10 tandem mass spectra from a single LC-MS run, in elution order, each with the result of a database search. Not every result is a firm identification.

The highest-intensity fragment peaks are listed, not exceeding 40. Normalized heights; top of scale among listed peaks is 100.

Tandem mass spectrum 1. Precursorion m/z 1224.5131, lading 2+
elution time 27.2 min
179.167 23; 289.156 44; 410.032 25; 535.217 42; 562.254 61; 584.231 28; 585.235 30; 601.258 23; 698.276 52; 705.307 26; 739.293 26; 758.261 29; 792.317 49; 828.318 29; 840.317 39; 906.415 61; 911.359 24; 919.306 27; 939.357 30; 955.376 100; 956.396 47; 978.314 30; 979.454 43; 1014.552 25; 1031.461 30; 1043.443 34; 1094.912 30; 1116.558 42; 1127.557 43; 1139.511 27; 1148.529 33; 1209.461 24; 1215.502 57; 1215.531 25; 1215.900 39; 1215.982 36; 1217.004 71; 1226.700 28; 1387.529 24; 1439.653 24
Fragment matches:
* 289.156 = y_2 +NR
* 562.254 = y_5 +TGD
* 906.415 = y_8 +AC[Carbamidomethyl]I
* 584.231 = b_4
* 698.276 = b_5 +N
* 955.376 = b_7 +EQ
* 1215.502 = parent-H2O++
* 1215.982 = parent-NH3++
First choice: YYEQNEQPTGTC[Carbamidomethyl]AAC[Carbamidomethyl]ITGDNR (prob. 80%)

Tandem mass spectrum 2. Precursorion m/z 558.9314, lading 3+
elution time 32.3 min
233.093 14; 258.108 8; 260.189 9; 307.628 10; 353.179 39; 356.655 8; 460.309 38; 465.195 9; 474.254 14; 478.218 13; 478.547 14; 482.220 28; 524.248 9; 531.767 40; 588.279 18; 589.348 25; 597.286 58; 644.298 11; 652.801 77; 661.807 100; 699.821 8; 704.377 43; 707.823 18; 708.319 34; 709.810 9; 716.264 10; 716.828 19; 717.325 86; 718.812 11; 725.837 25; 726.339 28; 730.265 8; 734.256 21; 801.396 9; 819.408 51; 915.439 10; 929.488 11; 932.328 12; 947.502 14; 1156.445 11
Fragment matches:
* 460.309 = y_4
* 589.348 = y_5 +E
* 704.377 = y_6 +D
* 819.408 = y_7 +D
* 947.502 = y_8 +K
* 474.254 = y_8++
* 531.767 = y_9++ +D
* 597.286 = y_10++ +M
* 661.807 = y_11++ +E
* 725.837 = y_12++ +Q
* 353.179 = b_3 +[Glu->pyro-Glu]-ELQ
* 482.220 = b_4 +E
* 801.396 = y_7-H2O
* 929.488 = y_8-H2O
* 588.279 = y_10-H2O++
* 652.801 = y_11-H2O++
* 716.828 = y_12-H2O++
* 717.325 = y_12-NH3++
* 465.195 = b_4-NH3
* 258.108 = int. QE
* 726.339 = y_12++ isotope
First choice: [Glu->pyro-Glu]-ELQEMDKDDESLIK (prob. 70%)

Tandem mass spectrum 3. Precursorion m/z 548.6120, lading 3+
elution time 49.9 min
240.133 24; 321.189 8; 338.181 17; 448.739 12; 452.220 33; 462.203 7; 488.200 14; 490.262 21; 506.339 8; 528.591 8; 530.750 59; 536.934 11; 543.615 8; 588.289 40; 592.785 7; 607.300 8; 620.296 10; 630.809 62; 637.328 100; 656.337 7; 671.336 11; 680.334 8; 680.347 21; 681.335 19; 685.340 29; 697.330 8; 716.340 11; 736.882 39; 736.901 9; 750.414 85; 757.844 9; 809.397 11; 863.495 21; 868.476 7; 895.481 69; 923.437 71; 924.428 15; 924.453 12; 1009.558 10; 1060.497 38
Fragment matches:
* 338.181 = y_2 +YR
* 452.220 = y_3 +N
* 809.397 = y_6 +FN[Ammonia-loss]I
* 923.437 = y_7 +N
* 1060.497 = y_8 +H
* 530.750 = y_8++
* 630.809 = y_10++ +SI
* 680.347 = y_11++ +V
* 736.882 = y_12++ +L
* 671.336 = y_11-H2O++
* 588.289 = b_11-NH3++
First choice: GNLVSIHNFN[Ammonia-loss]INYR (prob. 55%) / GNLVSIHN[Ammonia-loss]FNINYR (prob. 15%)
Same sequence; the site is what is uncertain.

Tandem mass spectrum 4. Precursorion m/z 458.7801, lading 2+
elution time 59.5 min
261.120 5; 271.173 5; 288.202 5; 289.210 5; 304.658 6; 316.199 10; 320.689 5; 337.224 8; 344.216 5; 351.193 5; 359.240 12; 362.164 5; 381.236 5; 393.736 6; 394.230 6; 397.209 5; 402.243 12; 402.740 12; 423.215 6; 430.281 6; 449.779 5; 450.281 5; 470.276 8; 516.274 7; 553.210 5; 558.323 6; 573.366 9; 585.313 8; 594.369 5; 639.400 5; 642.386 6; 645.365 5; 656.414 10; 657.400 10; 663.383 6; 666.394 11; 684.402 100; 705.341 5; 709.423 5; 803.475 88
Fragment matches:
* 288.202 = y_2 +LR
* 359.240 = y_3 +A
* 573.366 = y_5 +LT
* 656.414 = y_6 +T[Dehydrated]
* 803.475 = y_7 +F
* 402.243 = y_7++
* 558.323 = b_5
* 271.173 = y_2-NH3
* 393.736 = y_7-NH3++
* 316.199 = a_3
* 449.779 = parent-H2O++
* 450.281 = parent-H2O++ isotope
First choice: LFT[Dehydrated]LTALR (prob. 80%) / LFTLT[Dehydrated]ALR (prob. 5%)
Same sequence; the site is what is uncertain.
Taxon: Homo sapiens

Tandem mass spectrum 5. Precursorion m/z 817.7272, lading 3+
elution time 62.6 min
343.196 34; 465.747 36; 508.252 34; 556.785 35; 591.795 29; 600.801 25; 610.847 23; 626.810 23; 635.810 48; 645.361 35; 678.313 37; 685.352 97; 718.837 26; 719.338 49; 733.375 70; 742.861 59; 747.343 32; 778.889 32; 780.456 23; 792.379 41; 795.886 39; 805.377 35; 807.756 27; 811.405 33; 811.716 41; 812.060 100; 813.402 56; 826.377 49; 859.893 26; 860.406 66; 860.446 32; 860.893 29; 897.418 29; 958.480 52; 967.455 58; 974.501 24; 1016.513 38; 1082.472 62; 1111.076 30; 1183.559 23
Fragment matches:
* 678.313 = y_5
* 967.455 = y_8 +AAF
* 1082.472 = y_9 +D
* 718.837 = y_13++
* 747.343 = y_14++ +G
* 859.893 = y_16++ +PQ
* 733.375 = b_6
* 958.480 = b_8 +PQ
* 508.252 = b_9++ +G
* 556.785 = b_10++ +P
* 635.810 = b_12++ +SA
* 685.352 = b_13++ +V
* 742.861 = b_14++ +D
* 813.402 = b_7-NH3
* 591.795 = b_11-NH3++
* 626.810 = b_12-H2O++
* 805.377 = b_16-NH3++
* 811.716 = parent-H2O+++
* 812.060 = parent-NH3+++
First choice: PIAHQWPQGPSAVDAAFSWEEK (prob. 90%)
Formula: C113H159N29O33 | Calculated monoisotopic mass: 2450.1655 Da | Mass error: -2.3 ppm | Matched intensity: 56% | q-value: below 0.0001 | Taxon: Homo sapiens | Cleavage: one end was not made by the enzyme

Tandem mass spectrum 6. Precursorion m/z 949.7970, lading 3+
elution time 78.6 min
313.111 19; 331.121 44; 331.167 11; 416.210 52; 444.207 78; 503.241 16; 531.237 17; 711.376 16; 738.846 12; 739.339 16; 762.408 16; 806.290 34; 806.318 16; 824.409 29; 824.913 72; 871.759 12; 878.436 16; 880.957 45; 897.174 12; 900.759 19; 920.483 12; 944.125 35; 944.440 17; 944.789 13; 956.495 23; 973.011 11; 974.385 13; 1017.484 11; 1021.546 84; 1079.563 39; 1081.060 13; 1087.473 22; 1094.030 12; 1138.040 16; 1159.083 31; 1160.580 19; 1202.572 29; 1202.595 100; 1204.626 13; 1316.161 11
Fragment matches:
* 711.376 = y_12++
* 824.409 = y_14++ +PE
* 880.957 = y_15++ +L
* 973.011 = y_17++ +AL
* 1021.546 = y_18++ +P
* 1159.083 = y_20++ +C[Carbamidomethyl]D
* 1202.595 = y_21++ +S
* 1316.161 = y_23++ +NI
* 331.121 = b_3 +DTN
* 444.207 = b_4 +I
* 531.237 = b_5 +S
* 806.290 = b_7 +C[Carbamidomethyl]D
* 974.385 = b_9 +PA
* 1087.473 = b_10 +L
* 313.111 = b_3-H2O
* 416.210 = a_4
* 503.241 = a_5
* 944.125 = parent-NH3+++
First choice: DTNISC[Carbamidomethyl]DPALLPEPNHVMLNHLYAL (prob. 90%)
Formula: C125H195N33O39S2 | Calculated monoisotopic mass: 2846.3731 Da | Mass error: -1.4 ppm | Matched intensity: 61% | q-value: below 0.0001 | Taxon: Homo sapiens | Cleavage: one end was not made by the enzyme

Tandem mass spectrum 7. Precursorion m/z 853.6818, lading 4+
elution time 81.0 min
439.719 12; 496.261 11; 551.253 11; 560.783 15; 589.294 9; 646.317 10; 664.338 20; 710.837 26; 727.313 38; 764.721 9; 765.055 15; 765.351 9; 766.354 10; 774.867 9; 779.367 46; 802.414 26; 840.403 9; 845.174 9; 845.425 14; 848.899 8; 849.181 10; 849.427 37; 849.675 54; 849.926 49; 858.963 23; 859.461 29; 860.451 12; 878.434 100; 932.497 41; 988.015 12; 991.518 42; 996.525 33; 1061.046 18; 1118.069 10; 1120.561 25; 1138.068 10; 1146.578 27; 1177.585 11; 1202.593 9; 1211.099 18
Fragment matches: no ion series assigned
First choice: none found

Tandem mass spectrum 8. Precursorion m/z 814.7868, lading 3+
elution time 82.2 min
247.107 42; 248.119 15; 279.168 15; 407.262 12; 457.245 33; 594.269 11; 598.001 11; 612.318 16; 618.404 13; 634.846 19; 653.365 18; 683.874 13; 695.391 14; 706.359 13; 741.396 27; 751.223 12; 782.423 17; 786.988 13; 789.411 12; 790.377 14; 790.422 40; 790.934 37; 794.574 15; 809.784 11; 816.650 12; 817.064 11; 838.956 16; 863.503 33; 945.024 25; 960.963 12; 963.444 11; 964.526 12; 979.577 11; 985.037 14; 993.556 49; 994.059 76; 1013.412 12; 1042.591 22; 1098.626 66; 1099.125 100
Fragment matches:
* 247.107 = y_2 +PM
* 457.245 = y_4 +PL
* 653.365 = y_6 +PV
* 863.503 = y_8 +PI
* 683.874 = b_13++
* 790.422 = b_15++ +NV
* 838.956 = b_16++ +P
* 993.556 = b_19++ +IPV
* 1098.626 = b_21++ +PL
* 695.391 = b_6-NH3
* 985.037 = b_19-NH3++
* 407.262 = int. VPIP
* 994.059 = b_19++ isotope
* 1099.125 = b_21++ isotope
First choice: KYAHLVDVGQVGVNVPIPVPLPM (prob. 90%)
Formula: C114H184N28O29S | Calculated monoisotopic mass: 2441.3505 Da | Mass error: -4.9 ppm | Matched intensity: 57% | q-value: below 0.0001 | Taxon: Homo sapiens | Cleavage: one end was not made by the enzyme

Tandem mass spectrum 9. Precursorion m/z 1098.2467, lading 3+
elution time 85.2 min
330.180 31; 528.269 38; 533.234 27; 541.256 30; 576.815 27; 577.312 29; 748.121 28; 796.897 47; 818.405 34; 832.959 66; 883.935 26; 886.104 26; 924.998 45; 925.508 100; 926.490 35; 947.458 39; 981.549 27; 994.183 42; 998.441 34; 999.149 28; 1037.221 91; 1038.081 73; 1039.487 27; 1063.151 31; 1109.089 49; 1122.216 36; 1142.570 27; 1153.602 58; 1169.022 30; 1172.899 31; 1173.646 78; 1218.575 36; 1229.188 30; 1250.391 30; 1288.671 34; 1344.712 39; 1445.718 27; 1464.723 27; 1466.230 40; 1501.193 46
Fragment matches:
* 576.815 = y_10++
* 832.959 = y_15++
* 924.998 = y_17++ +PS
* 981.549 = y_18++ +L
* 1038.081 = y_19++ +L
* 1173.646 = y_22++ +N[Deamidated]GV
* 1288.671 = y_24++ +TE
* 818.405 = b_7
* 947.458 = b_8 +E
* 1218.575 = b_11 +N[Deamidated]GV
* 533.234 = int. EQFQ
* 577.312 = y_10++ isotope
First choice: AIEQFQTEN[Deamidated]GVLLPSLQSALPFLDLHGTPR (prob. 80%)

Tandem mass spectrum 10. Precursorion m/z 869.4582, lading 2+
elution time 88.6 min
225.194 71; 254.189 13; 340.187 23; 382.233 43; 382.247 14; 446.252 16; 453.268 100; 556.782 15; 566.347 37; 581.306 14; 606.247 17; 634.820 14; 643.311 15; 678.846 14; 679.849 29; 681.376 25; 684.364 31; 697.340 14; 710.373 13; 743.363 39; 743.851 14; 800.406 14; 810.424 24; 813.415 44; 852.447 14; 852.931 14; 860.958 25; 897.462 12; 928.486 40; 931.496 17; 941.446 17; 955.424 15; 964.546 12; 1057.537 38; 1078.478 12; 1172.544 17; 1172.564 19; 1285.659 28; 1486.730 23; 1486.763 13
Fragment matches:
* 446.252 = y_4
* 684.364 = y_6 +TH
* 928.486 = y_8 +ML
* 1057.537 = y_9 +E
* 1172.564 = y_10 +D
* 1285.659 = y_11 +L
* 678.846 = y_12++ +A
* 743.363 = y_13++ +E
* 382.233 = b_3 +[Delta:H(2)C(2)]-LLE
* 453.268 = b_4 +A
* 566.347 = b_5 +L
* 681.376 = b_6 +D
* 810.424 = b_7 +E
* 941.446 = b_8 +M
* 634.820 = y_11-NH3++
* 225.194 = a_2
* 860.958 = parent-NH3++
First choice: [Delta:H(2)C(2)]-LLEALDEMLTHDIAK (prob. 90%)
Calculated monoisotopic mass: 1736.9019 Da | Mass error: -0.0 ppm | Matched intensity: 60% | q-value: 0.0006 | Taxon: Homo sapiens

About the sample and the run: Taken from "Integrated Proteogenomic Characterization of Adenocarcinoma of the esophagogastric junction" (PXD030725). The sample was taken from Homo sapiens. Tissue ground under liquid nitrogen, lysed, TCA precipitated, trypsin digested; phosphopeptides enriched by IMAC; nanoElute reversed-phase gradient, timsTOF Pro in PASEF mode. Sample details: material: esophagogastric junction tissue. The peptides result from digestion with trypsin.